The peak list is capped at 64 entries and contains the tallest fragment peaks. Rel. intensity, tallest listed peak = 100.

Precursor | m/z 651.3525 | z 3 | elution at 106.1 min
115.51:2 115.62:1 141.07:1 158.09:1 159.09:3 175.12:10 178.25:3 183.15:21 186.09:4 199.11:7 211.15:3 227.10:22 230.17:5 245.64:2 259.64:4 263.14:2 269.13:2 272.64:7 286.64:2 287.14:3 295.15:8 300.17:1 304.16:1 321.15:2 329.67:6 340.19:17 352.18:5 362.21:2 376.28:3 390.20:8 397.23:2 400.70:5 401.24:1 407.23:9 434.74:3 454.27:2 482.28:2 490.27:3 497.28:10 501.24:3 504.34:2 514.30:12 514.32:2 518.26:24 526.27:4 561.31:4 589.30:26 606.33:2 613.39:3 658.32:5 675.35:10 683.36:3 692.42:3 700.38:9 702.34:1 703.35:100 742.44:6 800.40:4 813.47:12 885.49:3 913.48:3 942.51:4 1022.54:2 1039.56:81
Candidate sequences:
- [TMT6plex]-C[Carbamidomethyl]QANPIPEIWPIER, near certain
Mods: a TMT 6/10/11-plex tag on the N-terminus and carbamidomethylation on C1
Elemental formula: C85[13C]4H139N22[15N]O24S
Calculated mass: 1951.0189 Da
Precursor error: +8.6 ppm
Intensity explained: 82%
Protein's organism: Desulfitobacterium hafniense
Observed mass: 1951.036 Da
Cleavage: one end was not made by the enzyme
Explained peaks: y1-NH3 158.09 | W immonium 159.09 | y1 175.12 | internal-PI-CO 183.15 | internal-AN 186.09 | internal-PE-CO 199.11 | internal-PI 211.15 | internal-PE 227.10 | tag ion 230.17 | y2-NH3 287.14 | internal-IW 300.17 | y2 304.16 | internal-IPE 340.19 | a1 362.21 | b1 390.20 | internal-IWP 397.23 | a2 490.27 | y4-NH3 497.28 | b2-NH3 501.24 | y4 514.30 | b2 518.26 | internal-PEIW 526.27 | a3 561.31 | b3 589.30 | a4 675.35 | y5-NH3 683.36 | y5 700.38 | b4 703.35 | b5 800.40 | y6 813.47 | a6 885.49 | b6 913.48 | y7 942.51 | y8-NH3 1022.54 | y8 1039.56

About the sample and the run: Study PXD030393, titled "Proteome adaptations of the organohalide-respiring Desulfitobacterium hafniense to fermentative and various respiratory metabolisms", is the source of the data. Organism: Desulfitobacterium hafniense DCB-2. Proteins were cut into peptides with trypsin. Instrument used: Orbitrap Fusion Lumos. Fragmentation used: HCD.